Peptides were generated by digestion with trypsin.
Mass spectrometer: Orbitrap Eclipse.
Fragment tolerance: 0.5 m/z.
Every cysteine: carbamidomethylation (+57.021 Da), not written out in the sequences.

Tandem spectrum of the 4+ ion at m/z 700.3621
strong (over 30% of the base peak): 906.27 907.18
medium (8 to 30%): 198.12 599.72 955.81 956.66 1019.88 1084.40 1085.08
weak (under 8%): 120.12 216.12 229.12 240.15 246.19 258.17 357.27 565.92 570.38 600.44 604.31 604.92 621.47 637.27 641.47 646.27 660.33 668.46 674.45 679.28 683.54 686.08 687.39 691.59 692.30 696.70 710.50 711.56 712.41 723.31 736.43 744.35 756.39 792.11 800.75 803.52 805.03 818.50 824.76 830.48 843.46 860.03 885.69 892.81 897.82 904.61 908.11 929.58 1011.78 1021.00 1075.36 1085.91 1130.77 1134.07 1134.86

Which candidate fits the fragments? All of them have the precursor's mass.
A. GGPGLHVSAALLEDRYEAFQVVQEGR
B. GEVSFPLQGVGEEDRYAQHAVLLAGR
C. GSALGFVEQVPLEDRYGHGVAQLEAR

C, which is GSALGFVEQVPLEDRYGHGVAQLEAR.

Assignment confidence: 0.99
Assigned peaks: 906.27 y16++, 955.81 y17++, 1084.40 y19++, 198.12 b3-H2O+, 599.72 b12++, 1019.88 y18++, 357.27 y3-H2O+, 120.12 imm F, 843.46 y8+, 246.19 y2+, 216.12 b3+, 736.43 y13++, 687.39 y6+